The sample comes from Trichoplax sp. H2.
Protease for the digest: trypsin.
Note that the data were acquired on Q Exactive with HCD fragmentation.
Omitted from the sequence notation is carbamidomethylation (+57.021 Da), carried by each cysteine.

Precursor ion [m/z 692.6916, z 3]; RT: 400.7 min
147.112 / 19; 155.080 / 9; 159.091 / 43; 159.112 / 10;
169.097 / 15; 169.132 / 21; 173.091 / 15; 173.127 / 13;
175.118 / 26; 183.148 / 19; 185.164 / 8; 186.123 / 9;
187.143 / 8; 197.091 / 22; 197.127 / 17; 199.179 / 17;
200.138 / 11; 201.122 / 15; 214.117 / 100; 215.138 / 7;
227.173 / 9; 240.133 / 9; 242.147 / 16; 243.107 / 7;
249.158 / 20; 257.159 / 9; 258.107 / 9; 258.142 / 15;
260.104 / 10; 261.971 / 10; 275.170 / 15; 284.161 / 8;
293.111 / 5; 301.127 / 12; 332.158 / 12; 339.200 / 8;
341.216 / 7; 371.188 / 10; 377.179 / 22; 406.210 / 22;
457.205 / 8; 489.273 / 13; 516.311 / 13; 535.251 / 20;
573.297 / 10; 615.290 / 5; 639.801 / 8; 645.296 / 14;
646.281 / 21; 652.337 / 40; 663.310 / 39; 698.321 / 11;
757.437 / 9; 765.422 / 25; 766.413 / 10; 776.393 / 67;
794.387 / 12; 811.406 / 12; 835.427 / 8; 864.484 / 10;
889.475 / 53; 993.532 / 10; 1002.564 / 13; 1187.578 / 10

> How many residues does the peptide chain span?
17 amino acid residues.

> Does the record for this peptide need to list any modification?
Nope.

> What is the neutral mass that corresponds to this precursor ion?
Applying (m/z − 1.00728) × 3 yields 2075.053 Da.

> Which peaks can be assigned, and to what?
147.112 = y1, 159.091 = W immonium, 169.132 = int. PV-CO, 186.123 = a2, 197.091 = b2-NH3, 197.127 = int. PV, 199.179 = int. LL-CO, 214.117 = b2, 227.173 = int. LL, 242.147 = int. IQ, 257.159 = y2-H2O, 258.107 = int. QE, 258.142 = y2-NH3, 260.104 = int. MQ, 275.170 = y2, 284.161 = int. PVS, 301.127 = int. NW, 332.158 = y5^2+, 341.216 = int. NLL, 371.188 = int. IQE, 377.179 = b3, 406.210 = y3, 457.205 = b4-NH3, 535.251 = y4, 573.297 = b5, 645.296 = y5-H2O, 646.281 = y5-NH3, 663.310 = y5, 698.321 = int. PVSNWN, 776.393 = y6, 889.475 = y7, 1002.564 = y8, 1187.578 = b10

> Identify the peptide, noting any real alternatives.
VNYPVSNWNLLIQEMQK 99%

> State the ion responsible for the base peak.
Ion b2 is the peak at m/z 214.117: the first 2 residues (VN), charge 1+.